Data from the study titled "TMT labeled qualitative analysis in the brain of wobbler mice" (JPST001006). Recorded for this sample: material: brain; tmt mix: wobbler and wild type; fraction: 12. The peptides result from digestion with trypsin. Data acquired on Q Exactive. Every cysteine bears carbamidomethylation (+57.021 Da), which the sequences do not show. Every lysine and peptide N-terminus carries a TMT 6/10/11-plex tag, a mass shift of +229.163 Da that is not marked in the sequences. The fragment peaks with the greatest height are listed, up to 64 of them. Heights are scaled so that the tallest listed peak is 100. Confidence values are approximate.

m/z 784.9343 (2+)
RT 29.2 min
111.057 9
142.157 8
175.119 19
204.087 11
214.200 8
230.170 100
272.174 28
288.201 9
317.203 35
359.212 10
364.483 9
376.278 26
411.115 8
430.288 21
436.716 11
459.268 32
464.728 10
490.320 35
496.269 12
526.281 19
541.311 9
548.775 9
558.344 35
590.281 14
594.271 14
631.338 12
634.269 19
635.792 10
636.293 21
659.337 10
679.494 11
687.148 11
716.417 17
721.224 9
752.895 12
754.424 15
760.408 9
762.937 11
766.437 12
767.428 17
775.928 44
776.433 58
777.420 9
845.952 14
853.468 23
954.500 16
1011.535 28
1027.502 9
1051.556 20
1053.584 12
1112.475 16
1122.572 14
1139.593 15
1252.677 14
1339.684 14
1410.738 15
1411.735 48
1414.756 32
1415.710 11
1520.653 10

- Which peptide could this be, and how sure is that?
  SLQGTSFENK (99%)

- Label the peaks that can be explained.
  230.17 = intact tag | 317.20 = b1 | 376.28 = y1 | 430.29 = b2 | 490.32 = y2 | 558.34 = b3 | 716.42 = b5 | 766.44 = y4 | 775.93 = precursor-H2O^2 | 776.43 = precursor-NH3^2 | 853.47 = y5 | 1011.54 = y7 | 1122.57 = y8-NH3 | 1139.59 = y8 | 1252.68 = y9

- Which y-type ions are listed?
  y1, y2, y4, y5, y7, y8 and y9.